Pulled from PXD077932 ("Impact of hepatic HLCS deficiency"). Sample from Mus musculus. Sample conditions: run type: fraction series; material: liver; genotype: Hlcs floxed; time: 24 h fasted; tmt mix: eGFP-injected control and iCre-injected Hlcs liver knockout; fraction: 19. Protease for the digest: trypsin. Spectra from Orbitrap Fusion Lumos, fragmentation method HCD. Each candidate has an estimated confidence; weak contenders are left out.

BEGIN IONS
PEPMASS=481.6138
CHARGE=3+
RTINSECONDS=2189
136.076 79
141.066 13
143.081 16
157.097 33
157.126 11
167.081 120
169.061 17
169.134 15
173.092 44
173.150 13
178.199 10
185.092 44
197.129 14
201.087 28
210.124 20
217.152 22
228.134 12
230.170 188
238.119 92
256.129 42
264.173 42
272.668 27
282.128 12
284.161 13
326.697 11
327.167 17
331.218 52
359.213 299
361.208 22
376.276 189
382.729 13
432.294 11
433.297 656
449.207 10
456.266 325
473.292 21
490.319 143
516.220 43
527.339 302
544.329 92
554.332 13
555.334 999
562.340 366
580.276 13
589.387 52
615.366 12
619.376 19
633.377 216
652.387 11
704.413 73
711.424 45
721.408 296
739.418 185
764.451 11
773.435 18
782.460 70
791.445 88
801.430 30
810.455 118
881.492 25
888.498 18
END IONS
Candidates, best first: {"(tmt)-EPVPSAAEGK(tmt)": "99%"}
Mods: a TMT 6/10/11-plex tag on the N-terminus and a TMT 6/10/11-plex tag on K10 | Intensity explained: 89% | Bonds covered: 9 of 9 | Source protein: Caveolae-associated protein 2 (Cavin2, Q63918) | Residues: 174-183 | Residues the ladder does not order: none
Peak annotations: 376.276 is y1 +K(tmt) | 433.297 is y2 +G | 217.152 is y2^2 | 562.340 is y3 +E | 633.377 is y4 +A | 704.413 is y5 +A | 791.445 is y6 +S | 888.498 is y7 +P | 359.213 is b1 +(tmt)-E | 456.266 is b2 +P | 555.334 is b3 +V | 652.387 is b4 +P | 739.418 is b5 +S | 810.455 is b6 +A | 881.492 is b7 +A | 544.329 is y3-18 | 272.668 is y3-18^2 | 615.366 is y4-18 | 773.435 is y6-18 | 721.408 is b5-18 | 331.218 is a1 | 527.339 is a3 | 711.424 is a5 | 782.460 is a6 | 143.081 is internal AA | 157.097 is internal PS-28 | 167.081 is internal PS-18 | 169.134 is internal PV-28 | 173.092 is internal AE-28 | 185.092 is internal PS | 197.129 is internal PV | 201.087 is internal AE | 238.119 is internal PSA-18 | 256.129 is internal PSA | 284.161 is internal VPS | 327.167 is internal PSAA | 230.170 is intact tag